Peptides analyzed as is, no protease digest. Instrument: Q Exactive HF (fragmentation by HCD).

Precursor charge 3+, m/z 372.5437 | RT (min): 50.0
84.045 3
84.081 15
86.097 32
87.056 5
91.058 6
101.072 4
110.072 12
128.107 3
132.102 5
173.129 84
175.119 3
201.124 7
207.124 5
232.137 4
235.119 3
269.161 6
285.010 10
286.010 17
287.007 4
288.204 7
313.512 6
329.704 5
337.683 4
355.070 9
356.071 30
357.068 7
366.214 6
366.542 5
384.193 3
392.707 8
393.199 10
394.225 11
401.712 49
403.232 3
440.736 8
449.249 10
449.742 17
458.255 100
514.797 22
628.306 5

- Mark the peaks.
  84.05 E-18 immonium
86.10 L/I immonium
101.07 Q immonium
132.10 y1
173.13 a2
201.12 b2
288.20 y2
329.70 y5^2+
366.54 p-18^3+
394.23 y6^2+
403.23 y3
449.25 y7-18^2+
449.74 y7-17^2+
458.26 y7^2+
514.80 y8^2+

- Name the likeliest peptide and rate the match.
  SLQERVDRL (firm)

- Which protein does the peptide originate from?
  Actin-binding protein WASF1 (WASF1, Q92558), residues 68 to 76.